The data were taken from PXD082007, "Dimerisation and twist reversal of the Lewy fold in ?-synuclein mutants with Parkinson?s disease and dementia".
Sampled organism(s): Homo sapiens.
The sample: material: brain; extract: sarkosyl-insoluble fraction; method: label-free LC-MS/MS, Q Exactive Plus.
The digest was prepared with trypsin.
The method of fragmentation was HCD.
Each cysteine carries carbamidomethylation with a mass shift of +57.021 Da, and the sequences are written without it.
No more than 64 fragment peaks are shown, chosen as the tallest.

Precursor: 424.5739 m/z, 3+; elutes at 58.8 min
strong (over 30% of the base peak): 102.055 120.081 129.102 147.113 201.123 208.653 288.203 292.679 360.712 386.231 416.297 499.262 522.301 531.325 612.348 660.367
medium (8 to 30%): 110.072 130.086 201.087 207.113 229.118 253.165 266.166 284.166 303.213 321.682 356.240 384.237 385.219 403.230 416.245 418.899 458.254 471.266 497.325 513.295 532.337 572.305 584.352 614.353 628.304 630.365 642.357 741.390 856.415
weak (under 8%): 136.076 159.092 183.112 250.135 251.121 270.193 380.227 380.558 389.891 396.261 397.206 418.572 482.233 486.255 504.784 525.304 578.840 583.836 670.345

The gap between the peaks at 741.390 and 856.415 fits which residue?
Spacing 115.025 -> aspartate (D), residue mass 115.027.

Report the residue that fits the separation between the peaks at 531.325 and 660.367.
A difference of 129.042 is observed; it matches glutamate (E), residue mass 129.043.

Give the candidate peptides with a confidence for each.
DIRNLEDIRK 0.99

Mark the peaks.
- imm(E), 102.055
- y1-H2O+, 129.102
- y1-NH3+, 130.086
- y1+, 147.113
- a2+, 201.123
- y3++, 208.653
- b2+, 229.118
- b4++, 250.135
- y4++, 266.166
- int IR, 270.193
- y2+, 303.213
- y5-H2O++, 321.682
- int IRN, 384.237
- b3+, 385.219
- y9+++, 386.231
- y3+, 416.297
- precursor-H2O+++, 418.572
- precursor-NH3+++, 418.899
- a4+, 471.266
- b4-NH3+, 482.233
- b4+, 499.262
- y8-H2O++, 513.295
- y8++, 522.301
- y4+, 531.325
- y9++, 578.840
- a5+, 584.352
- b5+, 612.348
- y5-H2O+, 642.357
- y5+, 660.367
- b6+, 741.390
- b7+, 856.415